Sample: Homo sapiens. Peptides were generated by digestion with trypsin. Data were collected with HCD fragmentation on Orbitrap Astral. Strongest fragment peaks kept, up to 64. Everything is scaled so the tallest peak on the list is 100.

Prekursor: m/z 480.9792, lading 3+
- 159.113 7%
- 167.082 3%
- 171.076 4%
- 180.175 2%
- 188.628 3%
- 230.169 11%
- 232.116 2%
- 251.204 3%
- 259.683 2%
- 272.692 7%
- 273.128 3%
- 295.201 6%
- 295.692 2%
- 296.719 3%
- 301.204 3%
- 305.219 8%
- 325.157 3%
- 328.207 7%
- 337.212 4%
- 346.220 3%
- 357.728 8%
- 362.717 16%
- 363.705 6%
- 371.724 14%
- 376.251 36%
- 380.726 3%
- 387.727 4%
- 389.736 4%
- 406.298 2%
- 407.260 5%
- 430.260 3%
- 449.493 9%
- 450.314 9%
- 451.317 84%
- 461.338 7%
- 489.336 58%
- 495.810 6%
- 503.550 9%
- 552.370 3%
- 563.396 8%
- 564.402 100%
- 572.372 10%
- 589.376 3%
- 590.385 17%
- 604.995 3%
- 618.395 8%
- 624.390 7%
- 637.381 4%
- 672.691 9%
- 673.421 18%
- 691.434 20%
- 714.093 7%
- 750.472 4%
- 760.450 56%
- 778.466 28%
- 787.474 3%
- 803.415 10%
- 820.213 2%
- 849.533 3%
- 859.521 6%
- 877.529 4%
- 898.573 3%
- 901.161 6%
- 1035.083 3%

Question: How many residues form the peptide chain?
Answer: Peptide length = 8 residues.

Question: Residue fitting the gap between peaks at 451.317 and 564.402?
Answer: The distance between the peaks is 113.085, which fits the residue mass of leucine or isoleucine (L/I), 113.084.

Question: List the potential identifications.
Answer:
- (tmtpro)-ALTTSVLK(tmtpro), 99%

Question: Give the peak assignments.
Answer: y2 at 564.402; y1 at 451.317; b2 at 489.336; b5-H2O at 760.450; b1 at 376.251; b5 at 778.466; b4 at 691.434; b4-H2O at 673.421; b3 at 590.385; b3-H2O at 572.372; a2 at 461.338; b6-H2O at 859.521; a5 at 750.472; b6 at 877.529; a6 at 849.533

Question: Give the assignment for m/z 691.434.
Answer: For m/z 691.434, the assignment is b4: the first 4 residues (ALTT), charge 1+.